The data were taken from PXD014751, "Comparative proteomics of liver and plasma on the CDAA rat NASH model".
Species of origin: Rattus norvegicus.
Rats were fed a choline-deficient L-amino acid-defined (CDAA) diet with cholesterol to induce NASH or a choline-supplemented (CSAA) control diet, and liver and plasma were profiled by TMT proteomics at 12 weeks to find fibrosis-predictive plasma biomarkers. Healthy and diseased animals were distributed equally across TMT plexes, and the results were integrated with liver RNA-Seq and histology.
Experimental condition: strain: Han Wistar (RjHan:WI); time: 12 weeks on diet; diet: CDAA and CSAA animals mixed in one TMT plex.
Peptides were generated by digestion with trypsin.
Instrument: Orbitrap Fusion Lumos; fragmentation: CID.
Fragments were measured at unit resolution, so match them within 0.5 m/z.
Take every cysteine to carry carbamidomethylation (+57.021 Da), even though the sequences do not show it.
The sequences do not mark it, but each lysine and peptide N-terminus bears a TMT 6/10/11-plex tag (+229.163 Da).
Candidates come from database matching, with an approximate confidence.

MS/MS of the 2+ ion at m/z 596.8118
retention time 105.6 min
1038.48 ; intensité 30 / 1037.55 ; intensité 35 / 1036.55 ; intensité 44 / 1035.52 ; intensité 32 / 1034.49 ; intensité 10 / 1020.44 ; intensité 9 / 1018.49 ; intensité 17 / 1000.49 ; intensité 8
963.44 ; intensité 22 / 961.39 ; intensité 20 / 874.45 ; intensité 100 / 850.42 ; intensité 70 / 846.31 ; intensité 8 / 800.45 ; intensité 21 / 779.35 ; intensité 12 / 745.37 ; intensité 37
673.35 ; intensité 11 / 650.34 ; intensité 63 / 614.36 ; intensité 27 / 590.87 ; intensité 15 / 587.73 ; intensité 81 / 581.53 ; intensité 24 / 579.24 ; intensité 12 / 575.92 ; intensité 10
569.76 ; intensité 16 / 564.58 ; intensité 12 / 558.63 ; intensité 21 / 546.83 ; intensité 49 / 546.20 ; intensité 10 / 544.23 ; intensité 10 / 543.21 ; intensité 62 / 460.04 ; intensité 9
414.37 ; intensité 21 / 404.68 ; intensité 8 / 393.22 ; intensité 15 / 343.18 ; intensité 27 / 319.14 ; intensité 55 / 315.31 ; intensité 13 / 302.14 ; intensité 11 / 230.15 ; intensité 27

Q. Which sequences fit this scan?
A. LAEAMESGR
Confidence in the match: 0.99
Could also be: -

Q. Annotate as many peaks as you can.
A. 874.45 = b6, 587.73 = p-H2O++, 850.42 = y8, 650.34 = y6, 543.21 = b3, 319.14 = y3, 745.37 = b5, 343.18 = b1, 614.36 = b4, 414.37 = b2, 961.39 = b7, 1018.49 = b8, 315.31 = a1, 779.35 = y7, 579.24 = y5, 302.14 = y3-NH3, 544.23 = b3 isotope, 1000.49 = b8-H2O